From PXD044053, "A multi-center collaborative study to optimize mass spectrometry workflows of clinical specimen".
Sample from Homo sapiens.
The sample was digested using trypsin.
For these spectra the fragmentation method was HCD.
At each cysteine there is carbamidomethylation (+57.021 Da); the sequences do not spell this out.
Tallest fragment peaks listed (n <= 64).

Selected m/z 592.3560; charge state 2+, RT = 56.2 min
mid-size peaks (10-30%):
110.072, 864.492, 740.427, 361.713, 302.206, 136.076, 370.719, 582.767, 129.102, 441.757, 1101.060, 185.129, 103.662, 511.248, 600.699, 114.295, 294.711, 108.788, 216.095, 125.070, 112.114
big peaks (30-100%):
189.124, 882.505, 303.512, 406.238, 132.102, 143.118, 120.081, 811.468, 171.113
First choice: (+42.01)-KLVAASQAALGL
Estimated probability: 0.40
Precursor neutral mass: 1182.697 Da
Fragment annotation: y1 132.102 | a1 143.118 | b1 171.113 | internal AL 185.129 | y2 189.124 | y3 302.206 | b7-H2O²⁺ 361.713 | b7²⁺ 370.719 | b8²⁺ 406.238 | b9²⁺ 441.757 | b7 740.427 | b8 811.468 | b9-H2O 864.492 | b9 882.505